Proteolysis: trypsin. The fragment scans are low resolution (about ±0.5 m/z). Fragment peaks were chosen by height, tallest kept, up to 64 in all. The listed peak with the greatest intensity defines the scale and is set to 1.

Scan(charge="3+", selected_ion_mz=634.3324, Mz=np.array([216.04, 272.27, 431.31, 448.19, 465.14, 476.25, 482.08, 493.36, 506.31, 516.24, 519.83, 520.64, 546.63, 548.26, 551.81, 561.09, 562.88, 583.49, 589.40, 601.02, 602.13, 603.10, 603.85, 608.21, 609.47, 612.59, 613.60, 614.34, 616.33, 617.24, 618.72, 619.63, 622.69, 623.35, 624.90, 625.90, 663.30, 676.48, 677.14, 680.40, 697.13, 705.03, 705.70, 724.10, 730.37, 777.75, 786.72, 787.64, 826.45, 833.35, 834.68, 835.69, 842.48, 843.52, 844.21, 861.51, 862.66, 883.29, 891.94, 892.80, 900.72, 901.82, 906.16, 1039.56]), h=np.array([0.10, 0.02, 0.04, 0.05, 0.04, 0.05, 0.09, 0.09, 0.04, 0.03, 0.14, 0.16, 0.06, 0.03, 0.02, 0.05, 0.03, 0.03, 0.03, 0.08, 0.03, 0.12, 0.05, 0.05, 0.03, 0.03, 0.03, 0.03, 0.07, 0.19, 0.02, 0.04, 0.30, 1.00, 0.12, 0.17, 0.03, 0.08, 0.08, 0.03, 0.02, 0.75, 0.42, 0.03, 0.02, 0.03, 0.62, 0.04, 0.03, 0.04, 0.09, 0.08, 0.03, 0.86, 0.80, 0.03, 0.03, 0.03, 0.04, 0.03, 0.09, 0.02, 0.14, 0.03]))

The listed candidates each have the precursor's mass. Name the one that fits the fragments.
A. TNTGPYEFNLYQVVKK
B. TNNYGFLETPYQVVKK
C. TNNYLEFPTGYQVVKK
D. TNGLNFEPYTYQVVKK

B, TNNYGFLETPYQVVKK. b and y ions matched to peaks: 4 for A, 14 for B, 8 for C and 5 for D.

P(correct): 99%
Labelled peaks: y7 at 861.51 | y8²⁺ at 482.08 | y10²⁺ at 603.10 | y11²⁺ at 676.48 | y12²⁺ at 705.03 | y13²⁺ at 786.72 | y14²⁺ at 843.52 | y15²⁺ at 900.72 | b2 at 216.04 | b4 at 493.36 | b6 at 697.13 | b9²⁺ at 520.64 | y14-H2O²⁺ at 834.68 | b12-H2O²⁺ at 705.70